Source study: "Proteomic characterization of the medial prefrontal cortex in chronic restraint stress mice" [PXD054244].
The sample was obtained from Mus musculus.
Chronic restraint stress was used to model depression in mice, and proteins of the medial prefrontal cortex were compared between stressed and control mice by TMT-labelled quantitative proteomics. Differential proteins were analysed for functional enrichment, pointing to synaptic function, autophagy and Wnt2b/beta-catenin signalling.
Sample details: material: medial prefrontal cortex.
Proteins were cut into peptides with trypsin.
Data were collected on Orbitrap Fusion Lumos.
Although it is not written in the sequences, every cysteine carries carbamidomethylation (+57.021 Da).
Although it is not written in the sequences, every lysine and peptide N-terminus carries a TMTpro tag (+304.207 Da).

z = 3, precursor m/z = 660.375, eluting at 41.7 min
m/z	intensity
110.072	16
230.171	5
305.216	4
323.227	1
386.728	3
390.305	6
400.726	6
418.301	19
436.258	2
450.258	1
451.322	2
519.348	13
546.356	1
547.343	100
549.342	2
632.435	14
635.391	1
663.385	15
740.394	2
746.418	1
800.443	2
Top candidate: MLNHVLNICEK
Match probability: 99%
Also possible: none in contention
Modifications: only the fixed ones; Chemical formula: C74[13C]14H149N19[15N]4O23S2; Matched intensity: 25%; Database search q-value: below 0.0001; Source protein: N-alpha-acetyltransferase 50 (Naa50, Q6PGB6); Residues: 92-102; Protein's organism: Mus musculus; Stretches of unproven order: L6-I8, C9-E10
Labelled peaks: y1 at 451.322, y3 at 740.394, b1 at 436.258, b2 at 549.342, b3 at 663.385, b4 at 800.443, b4(2+) at 400.726, b5(2+) at 450.258, a3 at 635.391, imm H at 110.072, whole tag at 305.216